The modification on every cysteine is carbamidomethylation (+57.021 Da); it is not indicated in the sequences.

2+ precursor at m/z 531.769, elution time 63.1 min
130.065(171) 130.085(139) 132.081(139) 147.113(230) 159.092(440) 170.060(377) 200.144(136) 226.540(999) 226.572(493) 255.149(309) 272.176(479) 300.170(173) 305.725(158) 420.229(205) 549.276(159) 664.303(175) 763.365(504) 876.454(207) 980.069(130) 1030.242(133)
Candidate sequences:
* WLVDECLK | 99%
Modifications: only the fixed ones
Chemical formula: C48H75N11O14S
Backbone bonds with an ion: 6 of 7
Neutral mass: 1061.523 Da
Order taken from the database: C6-L7
Peak annotations: 147.113 y1; 420.229 y3; 549.276 y4; 664.303 y5; 763.365 y6; 876.454 y7; 300.170 b2; 130.085 y1-NH3; 272.176 a2; 159.092 immonium W

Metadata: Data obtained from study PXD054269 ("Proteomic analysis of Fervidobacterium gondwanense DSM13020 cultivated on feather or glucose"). Source species: Fervidobacterium gondwanense DSM 13020. Sample conditions: strain: DSM 13020; genome: CP126501. The protease used was trypsin. The instrument was Orbitrap Exploris 480.